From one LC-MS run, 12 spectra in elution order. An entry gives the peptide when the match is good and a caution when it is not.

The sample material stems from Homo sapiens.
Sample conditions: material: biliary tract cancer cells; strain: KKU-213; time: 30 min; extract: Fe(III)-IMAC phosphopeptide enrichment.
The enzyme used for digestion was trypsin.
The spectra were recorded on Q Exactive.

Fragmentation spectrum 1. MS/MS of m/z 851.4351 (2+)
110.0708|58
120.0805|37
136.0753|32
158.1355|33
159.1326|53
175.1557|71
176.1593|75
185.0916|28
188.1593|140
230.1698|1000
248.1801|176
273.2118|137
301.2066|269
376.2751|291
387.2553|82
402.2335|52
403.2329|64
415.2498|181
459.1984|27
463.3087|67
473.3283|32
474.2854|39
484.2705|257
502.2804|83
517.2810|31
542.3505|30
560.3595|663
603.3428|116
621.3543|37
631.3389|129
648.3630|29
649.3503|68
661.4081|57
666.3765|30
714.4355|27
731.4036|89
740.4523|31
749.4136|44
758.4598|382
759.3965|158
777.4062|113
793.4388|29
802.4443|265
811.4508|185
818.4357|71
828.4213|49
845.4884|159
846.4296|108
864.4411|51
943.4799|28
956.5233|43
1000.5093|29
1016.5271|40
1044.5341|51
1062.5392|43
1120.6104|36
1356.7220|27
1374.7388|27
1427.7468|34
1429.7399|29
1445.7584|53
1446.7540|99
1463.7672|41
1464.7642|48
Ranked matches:
* (tmt)-ANS(ph)FQSPTPSK(tmt) (good, 85%)
* (tmt)-ANSFQS(ph)PTPSK(tmt) (speculative, 15%)
Same sequence; the site is what is uncertain.
Precursor mass error: +0.9 ppm
Precursor neutral mass: 1700.856 Da
Peak annotations (first sequence):
immonium F	120.0805
int SP	185.0916
intact tag	230.1698
a1+	273.2118
b1+	301.2066
y1+	376.2751
a2+	387.2553
b2+	415.2498
y2+	463.3087
b3-H3PO4+	484.2705
y3-H2O+	542.3505
y3+	560.3595
b4-H3PO4+	631.3389
y4+	661.4081
y5-H2O+	740.4523
y5+	758.4598
b5-H3PO4+	759.3965
precursor-H3PO4++	802.4443
y6+	845.4884
b6-H3PO4+	846.4296
b7-H3PO4+	943.4799
y7-NH3+	956.5233
b8-H3PO4+	1044.5341
y8+	1120.6104

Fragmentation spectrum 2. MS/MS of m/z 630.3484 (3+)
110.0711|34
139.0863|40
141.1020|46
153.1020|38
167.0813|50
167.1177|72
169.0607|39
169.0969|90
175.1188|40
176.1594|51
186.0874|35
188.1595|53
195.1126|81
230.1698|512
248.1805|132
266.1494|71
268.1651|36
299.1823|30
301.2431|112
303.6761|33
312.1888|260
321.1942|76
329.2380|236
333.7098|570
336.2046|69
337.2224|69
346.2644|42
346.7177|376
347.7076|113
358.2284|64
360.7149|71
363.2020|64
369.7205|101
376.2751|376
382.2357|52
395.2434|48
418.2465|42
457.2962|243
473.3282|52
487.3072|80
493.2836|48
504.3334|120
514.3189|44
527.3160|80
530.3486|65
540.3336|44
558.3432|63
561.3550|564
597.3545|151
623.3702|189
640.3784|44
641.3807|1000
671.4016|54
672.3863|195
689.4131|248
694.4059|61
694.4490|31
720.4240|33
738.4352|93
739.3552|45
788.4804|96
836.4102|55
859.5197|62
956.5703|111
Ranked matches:
* (tmt)-VQTT(ph)PPPAVQGQK(tmt) (good, 95%)
* (tmt)-VQT(ph)TPPPAVQGQK(tmt) (speculative, 5%)
Same sequence; the site is what is uncertain.
Precursor mass error: +0.5 ppm
Precursor neutral mass: 1888.023 Da
Peak annotations (first sequence):
int PA-CO	141.1020
int PP-CO	167.1177
int PA	169.0969
int QG	186.0874
int PP	195.1126
intact tag	230.1698
int PPA	266.1494
int PAV	268.1651
a1+	301.2431
b1+	329.2380
int PPPA	363.2020
y1+	376.2751
b2+	457.2962
y2-NH3+	487.3072
y2+	504.3334
y8++	527.3160
a3+	530.3486
b3-H2O+	540.3336
b3+	558.3432
y3+	561.3550
b4-H3PO4+	641.3807
y4-H2O+	671.4016
y4-NH3+	672.3863
y4+	689.4131
b5-H3PO4+	738.4352
b4+	739.3552
y5+	788.4804
b5+	836.4102
y6+	859.5197
y7+	956.5703

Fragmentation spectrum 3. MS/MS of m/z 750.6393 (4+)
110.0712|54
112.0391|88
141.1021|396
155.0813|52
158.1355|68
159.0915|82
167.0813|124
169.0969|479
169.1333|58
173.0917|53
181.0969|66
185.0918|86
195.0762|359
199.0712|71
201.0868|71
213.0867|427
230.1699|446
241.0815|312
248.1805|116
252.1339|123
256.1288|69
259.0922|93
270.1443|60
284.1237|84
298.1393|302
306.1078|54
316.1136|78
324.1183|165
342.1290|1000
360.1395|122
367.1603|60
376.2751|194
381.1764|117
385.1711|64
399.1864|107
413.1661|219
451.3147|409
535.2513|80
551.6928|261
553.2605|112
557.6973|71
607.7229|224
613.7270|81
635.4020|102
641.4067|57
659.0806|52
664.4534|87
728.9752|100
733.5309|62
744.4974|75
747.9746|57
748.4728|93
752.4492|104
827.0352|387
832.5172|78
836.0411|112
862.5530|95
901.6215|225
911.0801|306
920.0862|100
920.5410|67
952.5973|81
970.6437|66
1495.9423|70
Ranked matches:
* (ac)-SETAPAETAT(ph)PAPVEK(tmt)S(ph)PAK(tmt)K(tmt) (fair, 80%)
* (ac)-SETAPAET(ph)ATPAPVEK(tmt)S(ph)PAK(tmt)K(tmt) (speculative, 15%)
Same sequence; the site is what is uncertain.
Precursor neutral mass: 2998.528 Da
Peak annotations (first sequence):
intact tag	230.1699
b2-H2O+	241.0815
int TAP-H2O	252.1339
b2+	259.0922
int TAP	270.1443
int PAE	298.1393
b3-H2O+	342.1290
b3+	360.1395
y1+	376.2751
int ETAP	399.1864
b4-H2O+	413.1661
y4++	451.3147
y6-H3PO4++	664.4534
y7-H3PO4++	728.9752
y2+	733.5309
y9-H3PO4++	827.0352
y10-H3PO4++	862.5530
y4+	901.6215
y11-H3PO4++	911.0801
y5-H3PO4+	970.6437

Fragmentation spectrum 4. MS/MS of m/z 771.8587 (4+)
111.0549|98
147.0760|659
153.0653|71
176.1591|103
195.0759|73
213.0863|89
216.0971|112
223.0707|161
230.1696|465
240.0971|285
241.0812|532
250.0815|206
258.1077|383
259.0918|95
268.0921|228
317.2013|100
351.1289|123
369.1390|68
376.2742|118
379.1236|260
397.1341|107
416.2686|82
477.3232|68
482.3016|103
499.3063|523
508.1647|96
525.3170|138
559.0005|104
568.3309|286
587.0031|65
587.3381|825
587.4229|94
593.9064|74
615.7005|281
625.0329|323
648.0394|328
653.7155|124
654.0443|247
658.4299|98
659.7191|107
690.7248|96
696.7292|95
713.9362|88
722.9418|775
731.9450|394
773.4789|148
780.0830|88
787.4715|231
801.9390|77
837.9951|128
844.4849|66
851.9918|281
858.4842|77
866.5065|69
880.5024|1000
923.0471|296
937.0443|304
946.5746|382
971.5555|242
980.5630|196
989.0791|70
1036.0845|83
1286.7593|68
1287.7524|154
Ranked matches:
* (tmt)-K(tmt)LEK(tmt)EEEEGISQES(ph)S(ph)EEEQ (tentative, 45%)
* (tmt)-K(tmt)LEK(tmt)EEEEGIS(ph)QESS(ph)EEEQ (speculative, 30%)
* (tmt)-K(tmt)LEK(tmt)EEEEGIS(ph)QES(ph)SEEEQ (speculative, 20%)
Same sequence; the site is what is uncertain.
Precursor neutral mass: 3083.406 Da
Peak annotations (first sequence):
y1+	147.0760
int SQ	216.0971
intact tag	230.1696
y2-H2O+	258.1077
y2-NH3+	259.0918
b6+++	482.3016
b7+++	525.3170
b8+++	568.3309
b9+++	587.3381
b1+	587.4229
b4++	593.9064
b10+++	625.0329
b11+++	654.0443
b5++	658.4299
b12+++	696.7292
b7++	787.4715
b8++	851.9918
b9++	880.5024
b10++	937.0443
b11-H2O++	971.5555
b11++	980.5630
b12-NH3++	1036.0845

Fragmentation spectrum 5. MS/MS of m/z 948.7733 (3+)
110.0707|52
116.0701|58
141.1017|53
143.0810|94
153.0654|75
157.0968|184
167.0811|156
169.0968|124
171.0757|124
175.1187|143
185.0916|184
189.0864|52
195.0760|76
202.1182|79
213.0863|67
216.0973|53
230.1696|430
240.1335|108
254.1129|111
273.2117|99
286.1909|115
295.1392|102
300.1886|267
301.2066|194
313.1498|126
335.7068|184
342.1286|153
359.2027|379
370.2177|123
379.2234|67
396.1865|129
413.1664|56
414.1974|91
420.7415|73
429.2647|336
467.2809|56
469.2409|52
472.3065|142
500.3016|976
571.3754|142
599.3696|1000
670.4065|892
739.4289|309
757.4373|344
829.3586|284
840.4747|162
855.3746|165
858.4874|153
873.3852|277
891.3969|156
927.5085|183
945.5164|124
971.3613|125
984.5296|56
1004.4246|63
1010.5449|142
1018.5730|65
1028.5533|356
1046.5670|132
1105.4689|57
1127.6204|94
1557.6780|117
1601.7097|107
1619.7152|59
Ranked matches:
* (tmt)-AQAVASTSTVPSPSQTMPSC(cam)TS(ph)PSR (fair, 80%)
* (tmt)-AQAVASTSTVPSPSQTMPS(ph)C(cam)TSPSR (speculative, 5%)
* (tmt)-AQAVASTSTVPSPSQTMPSC(cam)T(ph)SPSR (speculative, 5%)
Same sequence; the site is what is uncertain.
Precursor neutral mass: 2843.298 Da
Peak annotations (first sequence):
int PS-CO	157.0968
int PS-H2O	167.0811
int ST-H2O	171.0757
y1+	175.1187
int PS	185.0916
int ST	189.0864
int SQ	216.0973
intact tag	230.1696
a1+	273.2117
int PSQ-H2O	295.1392
b1+	301.2066
int PSQ	313.1498
y3+	359.2027
int PSQT	414.1974
b2+	429.2647
a3+	472.3065
b3+	500.3016
a4+	571.3754
b4+	599.3696
b5+	670.4065
b6-H2O+	739.4289
b6+	757.4373
b7-H2O+	840.4747
b7+	858.4874
y8-H3PO4+	873.3852
b8-H2O+	927.5085
b8+	945.5164
y8+	971.3613
y9-H3PO4+	1004.4246
a9+	1018.5730
b9-H2O+	1028.5533
b9+	1046.5670
y10-H3PO4+	1105.4689
b10-H2O+	1127.6204
y15-H3PO4+	1601.7097

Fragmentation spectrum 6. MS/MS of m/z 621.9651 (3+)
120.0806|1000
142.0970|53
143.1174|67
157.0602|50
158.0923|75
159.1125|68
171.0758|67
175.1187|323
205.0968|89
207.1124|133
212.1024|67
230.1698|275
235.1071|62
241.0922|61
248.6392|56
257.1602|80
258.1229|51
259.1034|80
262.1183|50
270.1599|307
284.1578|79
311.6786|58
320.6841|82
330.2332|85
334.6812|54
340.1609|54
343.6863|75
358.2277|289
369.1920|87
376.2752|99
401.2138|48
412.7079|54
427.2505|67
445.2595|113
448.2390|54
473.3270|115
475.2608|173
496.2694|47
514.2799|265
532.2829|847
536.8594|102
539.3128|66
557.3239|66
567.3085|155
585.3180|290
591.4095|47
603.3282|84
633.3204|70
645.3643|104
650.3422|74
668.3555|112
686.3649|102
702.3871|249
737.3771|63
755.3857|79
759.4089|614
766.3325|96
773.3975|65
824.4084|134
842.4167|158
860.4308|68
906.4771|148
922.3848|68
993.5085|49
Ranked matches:
* (tmt)-QSS(ph)ATSSFGGLGGGSVR (good, 85%)
* (tmt)-QS(ph)SATSSFGGLGGGSVR (speculative, 10%)
Same sequence; the site is what is uncertain.
Precursor mass error: +0.4 ppm
Precursor neutral mass: 1862.873 Da
Peak annotations (first sequence):
immonium F	120.0806
y1-NH3+	158.0923
y1+	175.1187
int FG	205.0968
int SF-CO	207.1124
intact tag	230.1698
int SF	235.1071
y2-NH3+	257.1602
int GGGS	259.1034
int FGG	262.1183
a1+	330.2332
b1+	358.2277
y4-NH3+	401.2138
b2-H2O+	427.2505
b2+	445.2595
y5+	475.2608
b3-H3PO4+	514.2799
y6+	532.2829
b4-H3PO4+	585.3180
y7+	645.3643
b5-H3PO4+	686.3649
y8+	702.3871
y9+	759.4089
b5-H2O+	766.3325
b6-H3PO4+	773.3975
b7-H3PO4+	860.4308
y10+	906.4771
y11+	993.5085

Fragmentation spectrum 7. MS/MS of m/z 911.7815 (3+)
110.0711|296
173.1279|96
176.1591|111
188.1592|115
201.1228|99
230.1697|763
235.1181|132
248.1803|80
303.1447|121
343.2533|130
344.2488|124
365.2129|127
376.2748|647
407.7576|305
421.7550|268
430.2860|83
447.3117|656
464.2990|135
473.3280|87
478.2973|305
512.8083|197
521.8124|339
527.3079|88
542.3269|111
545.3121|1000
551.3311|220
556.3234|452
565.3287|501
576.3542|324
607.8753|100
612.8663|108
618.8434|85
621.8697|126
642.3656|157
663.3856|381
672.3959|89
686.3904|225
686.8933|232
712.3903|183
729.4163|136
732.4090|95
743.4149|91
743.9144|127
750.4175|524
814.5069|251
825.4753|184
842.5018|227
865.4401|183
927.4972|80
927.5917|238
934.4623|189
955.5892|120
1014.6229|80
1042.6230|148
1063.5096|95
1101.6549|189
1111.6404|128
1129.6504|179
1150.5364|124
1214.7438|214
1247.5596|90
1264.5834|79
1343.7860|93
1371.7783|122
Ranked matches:
* (tmt)-RASQGLLSSIENSES(ph)DSSEAK(tmt) (good, 95%)
Precursor mass error: -1.6 ppm
Precursor neutral mass: 2732.323 Da
Peak annotations:
int LS-CO	173.1279
int LS	201.1228
intact tag	230.1697
b5++	365.2129
y1+	376.2748
b6++	421.7550
y2-NH3+	430.2860
y2+	447.3117
b7++	478.2973
b8-H2O++	512.8083
b8++	521.8124
b3-NH3+	527.3079
b9-H2O++	556.3234
b9++	565.3287
y3+	576.3542
b10-H2O++	612.8663
b10++	621.8697
y4+	663.3856
b4+	672.3959
b11++	686.3904
b11++ 13C	686.8933
b5-NH3+	712.3903
b5+	729.4163
y5-H2O+	732.4090
b12++	743.4149
b12++ 13C	743.9144
y5+	750.4175
a6+	814.5069
b6-NH3+	825.4753
b6+	842.5018
y6+	865.4401
a7+	927.5917
y7-H3PO4+	934.4623
b7+	955.5892
a8+	1014.6229
b8+	1042.6230
y8-H3PO4+	1063.5096
a9+	1101.6549
b9-H2O+	1111.6404
b9+	1129.6504
y9-H3PO4+	1150.5364
y10-H3PO4+	1264.5834
a11+	1343.7860
b11+	1371.7783

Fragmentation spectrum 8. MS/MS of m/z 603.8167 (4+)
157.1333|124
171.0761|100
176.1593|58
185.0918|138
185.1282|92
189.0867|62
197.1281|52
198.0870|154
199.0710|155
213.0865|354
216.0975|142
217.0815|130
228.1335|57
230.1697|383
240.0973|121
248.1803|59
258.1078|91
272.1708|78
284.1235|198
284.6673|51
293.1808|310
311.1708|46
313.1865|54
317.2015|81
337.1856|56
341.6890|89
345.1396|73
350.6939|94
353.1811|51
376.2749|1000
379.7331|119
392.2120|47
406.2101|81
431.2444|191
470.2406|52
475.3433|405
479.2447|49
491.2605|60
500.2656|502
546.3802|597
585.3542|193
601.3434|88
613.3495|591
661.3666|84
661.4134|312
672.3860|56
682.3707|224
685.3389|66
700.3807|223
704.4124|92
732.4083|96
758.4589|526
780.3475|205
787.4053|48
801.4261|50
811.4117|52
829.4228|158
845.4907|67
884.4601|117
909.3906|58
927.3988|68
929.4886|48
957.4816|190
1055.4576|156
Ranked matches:
* (tmt)-SNS(ph)LSEQLAINTSPDAVK(tmt) (firm, 99%)
Precursor mass error: +1.1 ppm
Precursor neutral mass: 2411.238 Da
Peak annotations:
int LA-CO	157.1333
int TS-H2O	171.0761
int SP	185.0918
int LA	185.1282
int TS	189.0867
int NT-H2O	198.0870
int SE-H2O	199.0710
int PD	213.0865
int NT	216.0975
int SE	217.0815
int IN	228.1335
intact tag	230.1697
int EQ-H2O	240.0973
int EQ	258.1078
int PDA	284.1235
int QLA	313.1865
b1+	317.2015
int SEQ	345.1396
y1+	376.2749
y5++	379.7331
b2+	431.2444
y2+	475.3433
b3-H3PO4+	500.2656
y3+	546.3802
b4-H3PO4+	613.3495
y4+	661.4134
b5-H3PO4+	700.3807
y5+	758.4589
b5-H2O+	780.3475
b6-H3PO4+	829.4228
y6+	845.4907
b6-H2O+	909.3906
b6+	927.3988
b7-H3PO4+	957.4816
b7+	1055.4576

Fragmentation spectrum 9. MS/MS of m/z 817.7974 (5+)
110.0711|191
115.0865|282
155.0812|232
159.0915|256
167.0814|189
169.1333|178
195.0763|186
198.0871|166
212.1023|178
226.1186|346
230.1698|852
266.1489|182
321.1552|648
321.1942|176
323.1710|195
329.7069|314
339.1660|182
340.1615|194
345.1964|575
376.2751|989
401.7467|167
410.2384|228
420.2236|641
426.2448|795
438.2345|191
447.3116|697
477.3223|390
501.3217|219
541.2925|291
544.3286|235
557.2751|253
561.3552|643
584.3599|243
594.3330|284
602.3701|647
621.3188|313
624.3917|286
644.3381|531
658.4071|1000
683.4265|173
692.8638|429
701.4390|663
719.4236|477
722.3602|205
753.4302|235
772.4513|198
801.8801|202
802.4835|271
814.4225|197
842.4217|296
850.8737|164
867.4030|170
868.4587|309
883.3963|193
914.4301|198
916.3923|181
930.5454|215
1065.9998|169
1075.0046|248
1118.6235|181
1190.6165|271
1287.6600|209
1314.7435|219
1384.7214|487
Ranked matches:
* (tmt)-DPDELDRS(ph)FTSQMLSSQPPPHGDLGAPQNPNAK(tmt) (speculative, 30%)
* (tmt)-DPDELDRSFTS(ph)QMLSSQPPPHGDLGAPQNPNAK(tmt) (speculative, 30%)
* (tmt)-DPDELDRSFT(ph)SQMLSSQPPPHGDLGAPQNPNAK(tmt) (speculative, 25%)
Same sequence; the site is what is uncertain.
Precursor neutral mass: 4083.951 Da
Peak annotations (first sequence):
immonium H	110.0711
int GAP	226.1186
intact tag	230.1698
y4-NH3++	321.1942
int QPP	323.1710
y4++	329.7069
int PQN	340.1615
b1+	345.1964
y1+	376.2751
int QPPP	420.2236
y2+	447.3116
y3-NH3+	544.3286
b3+	557.2751
y3+	561.3552
y4+	658.4071
y5+	772.4513
b12-H3PO4++	801.8801
y14-NH3++	814.4225
b12++	850.8737
b13-H3PO4++	867.4030
b6+	914.4301
b13++	916.3923
b17-H3PO4++	1075.0046

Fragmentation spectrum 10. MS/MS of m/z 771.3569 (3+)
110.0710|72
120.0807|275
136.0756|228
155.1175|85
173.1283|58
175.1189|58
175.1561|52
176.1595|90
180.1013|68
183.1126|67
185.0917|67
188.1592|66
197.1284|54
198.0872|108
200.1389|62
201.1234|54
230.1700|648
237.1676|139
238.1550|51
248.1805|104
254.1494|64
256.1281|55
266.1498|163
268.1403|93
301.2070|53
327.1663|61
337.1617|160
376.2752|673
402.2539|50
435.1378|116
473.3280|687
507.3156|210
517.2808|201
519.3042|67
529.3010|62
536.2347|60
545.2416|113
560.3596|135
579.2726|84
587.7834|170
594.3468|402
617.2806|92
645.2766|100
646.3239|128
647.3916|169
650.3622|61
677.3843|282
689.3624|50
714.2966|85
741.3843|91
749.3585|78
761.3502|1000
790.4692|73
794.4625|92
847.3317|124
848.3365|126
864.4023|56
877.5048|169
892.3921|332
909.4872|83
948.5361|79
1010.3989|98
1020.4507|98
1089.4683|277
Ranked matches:
* (tmt)-ATDEDMQS(ph)LASLM(ox)SMK(tmt) (good, 85%)
* (tmt)-ATDEDMQSLAS(ph)LM(ox)SMK(tmt) (speculative, 15%)
Same sequence; the site is what is uncertain.
Precursor mass error: -2.8 ppm
Precursor neutral mass: 2311.049 Da
Peak annotations (first sequence):
intact tag	230.1700
b1+	301.2070
y1+	376.2752
b2+	402.2539
y2+	507.3156
b3+	517.2808
y3+	594.3468
b4+	646.3239
y4-CH4SO+	677.3843
y4+	741.3843
b5+	761.3502
y5-CH4SO+	790.4692
y6-CH4SO+	877.5048
b6+	892.3921
y7-CH4SO+	948.5361
b7+	1020.4507
b8-H3PO4+	1089.4683

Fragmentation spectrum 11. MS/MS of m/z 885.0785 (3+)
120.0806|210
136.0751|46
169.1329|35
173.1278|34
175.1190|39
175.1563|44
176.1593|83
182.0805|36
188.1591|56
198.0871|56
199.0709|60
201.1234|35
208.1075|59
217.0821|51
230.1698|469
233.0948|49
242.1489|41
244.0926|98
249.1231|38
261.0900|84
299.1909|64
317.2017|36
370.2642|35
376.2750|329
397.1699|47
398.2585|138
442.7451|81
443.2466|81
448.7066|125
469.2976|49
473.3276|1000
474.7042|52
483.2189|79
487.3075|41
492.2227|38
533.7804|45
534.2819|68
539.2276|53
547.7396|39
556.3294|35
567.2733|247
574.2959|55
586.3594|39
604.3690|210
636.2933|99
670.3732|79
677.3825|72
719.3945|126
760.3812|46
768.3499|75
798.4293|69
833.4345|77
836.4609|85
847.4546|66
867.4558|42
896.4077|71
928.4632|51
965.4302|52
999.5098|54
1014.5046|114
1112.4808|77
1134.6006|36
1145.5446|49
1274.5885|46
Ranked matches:
* (tmt)-S(ph)VASNQSEMEFSSLQDMPK(tmt) (firm, 99%)
Precursor mass error: -3.1 ppm
Precursor neutral mass: 2652.214 Da
Peak annotations:
immonium F	120.0806
int SL-CO	173.1278
int SE-H2O	199.0709
int SL	201.1234
int SE	217.0821
intact tag	230.1698
int EM-CO	233.0948
int LQ	242.1489
int QD	244.0926
int EM	261.0900
y1+	376.2750
b1+	397.1699
b2-H3PO4+	398.2585
b3-H3PO4+	469.2976
y2+	473.3276
b4-H3PO4+	556.3294
b3+	567.2733
y3-H2O+	586.3594
y3+	604.3690
b4-H2O+	636.2933
b5-H3PO4+	670.3732
y4+	719.3945
b5+	768.3499
b6-H3PO4+	798.4293
y5+	847.4546
b6+	896.4077
b7-H2O+	965.4302
b8-H3PO4+	1014.5046
b8+	1112.4808
y8+	1134.6006
b9-H3PO4+	1145.5446
b10-H3PO4+	1274.5885

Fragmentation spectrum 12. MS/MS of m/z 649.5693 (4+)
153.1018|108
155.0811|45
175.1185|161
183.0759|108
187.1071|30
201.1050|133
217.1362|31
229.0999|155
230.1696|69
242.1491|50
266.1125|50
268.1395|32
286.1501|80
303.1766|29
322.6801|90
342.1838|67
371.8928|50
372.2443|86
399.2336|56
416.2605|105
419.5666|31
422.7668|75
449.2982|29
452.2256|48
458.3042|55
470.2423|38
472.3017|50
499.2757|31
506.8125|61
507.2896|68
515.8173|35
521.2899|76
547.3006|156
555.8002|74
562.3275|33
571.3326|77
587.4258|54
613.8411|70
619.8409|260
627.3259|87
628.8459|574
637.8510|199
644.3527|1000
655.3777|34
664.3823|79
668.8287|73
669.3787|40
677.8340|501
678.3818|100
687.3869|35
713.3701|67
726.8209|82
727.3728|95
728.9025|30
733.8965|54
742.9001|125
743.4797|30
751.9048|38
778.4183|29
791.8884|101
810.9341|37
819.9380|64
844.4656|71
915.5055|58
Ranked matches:
* (tmt)-K(tmt)SS(ph)TVS(ph)EDVEATVPMLQR (tentative, 55%)
* (tmt)-K(tmt)S(ph)STVS(ph)EDVEATVPMLQR (tentative, 40%)
Same sequence; the site is what is uncertain.
Precursor neutral mass: 2594.248 Da
Peak annotations (first sequence):
y1+	175.1185
int PM-CO	201.1050
int PM	229.0999
intact tag	230.1696
int LQ	242.1491
y2-NH3+	286.1501
y2+	303.1766
y5++	322.6801
int PML	342.1838
b3-H3PO4++	372.2443
y3-NH3+	399.2336
y3+	416.2605
b4-H3PO4++	422.7668
int PMLQ	470.2423
b5-H3PO4++	472.3017
b5++	521.2899
y4+	547.3006
b6-H3PO4++	555.8002
b1+	587.4258
y5-NH3+	627.3259
y5+	644.3527
b8-H3PO4++	677.8340
b8++	726.8209
b9-H3PO4++	727.3728
b3-H3PO4+	743.4797
b10-H3PO4++	791.8884
y7+	844.4656
y8+	915.5055